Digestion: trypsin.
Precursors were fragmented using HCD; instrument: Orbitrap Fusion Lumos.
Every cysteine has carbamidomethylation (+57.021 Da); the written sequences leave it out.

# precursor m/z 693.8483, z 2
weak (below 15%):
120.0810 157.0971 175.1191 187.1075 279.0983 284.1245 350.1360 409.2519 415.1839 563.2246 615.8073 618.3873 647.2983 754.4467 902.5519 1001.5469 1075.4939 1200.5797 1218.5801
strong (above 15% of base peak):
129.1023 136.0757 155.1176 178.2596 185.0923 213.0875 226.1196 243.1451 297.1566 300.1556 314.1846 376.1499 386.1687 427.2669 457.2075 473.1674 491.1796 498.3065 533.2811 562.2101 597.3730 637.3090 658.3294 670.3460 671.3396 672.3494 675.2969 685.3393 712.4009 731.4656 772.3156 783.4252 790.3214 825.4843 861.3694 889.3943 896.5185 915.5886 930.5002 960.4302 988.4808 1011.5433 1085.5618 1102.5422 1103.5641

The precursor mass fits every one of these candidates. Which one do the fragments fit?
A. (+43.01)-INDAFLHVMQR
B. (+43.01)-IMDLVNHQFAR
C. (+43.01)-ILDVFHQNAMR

(A)
b and y ions with a match: 10 for A, 4 for B and 3 for C.

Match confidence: probable
Peak identities:
- 120.0810: imm F
- 129.1023: a1
- 157.0971: b1
- 175.1191: y1
- 243.1451: a2
- 386.1687: b3
- 457.2075: b4
- 533.2811: y4
- 615.8073: y10^2+
- 670.3460: y5
- 685.3393: p-17^2+
- 783.4252: y6
- 930.5002: y7
- 1001.5469: y8